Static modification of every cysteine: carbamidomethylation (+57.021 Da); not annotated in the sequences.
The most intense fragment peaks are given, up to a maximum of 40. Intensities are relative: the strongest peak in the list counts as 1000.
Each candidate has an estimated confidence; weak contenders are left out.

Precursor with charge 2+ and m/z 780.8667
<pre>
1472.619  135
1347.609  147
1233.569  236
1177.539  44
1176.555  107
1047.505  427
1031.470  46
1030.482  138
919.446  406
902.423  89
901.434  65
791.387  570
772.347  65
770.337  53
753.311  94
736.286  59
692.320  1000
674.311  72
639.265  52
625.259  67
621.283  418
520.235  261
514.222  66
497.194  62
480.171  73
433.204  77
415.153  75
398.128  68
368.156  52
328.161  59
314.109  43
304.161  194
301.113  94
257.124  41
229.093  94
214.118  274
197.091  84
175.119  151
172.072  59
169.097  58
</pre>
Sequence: VNNGEQQVATSEER - confident
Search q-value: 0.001
Peak labels:
y_1	175.12
y_2	304.16
y_3	433.20
y_4	520.24
y_5	621.28
y_6	692.32
y_7	791.39
y_8	919.45
y_9	1047.51
y_10	1176.56
y_11	1233.57
y_12	1347.61
y_12²⁺	674.31
b_2	214.12
b_3	328.16
b_5	514.22
b_7	770.34
y_8-H2O	901.43
y_8-NH3	902.42
y_9-NH3	1030.48
b_2-NH3	197.09
b_4-NH3	368.16
b_5-NH3	497.19
b_6-NH3	625.26
b_7-NH3	753.31
prec-NH3²⁺	772.35
int NG	172.07
int NN	229.09
int QQ	257.12
int NGE	301.11
int NNGE	415.15

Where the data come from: Species in the dataset: Dictyostelium discoideum and Salmonella enterica subsp. enterica serovar Typhimurium str. 14028S. Sample conditions: fraction: gel slice 7. The protein sample was treated with trypsin for digestion. Acquisition details: instrument Q Exactive, fragmentation HCD.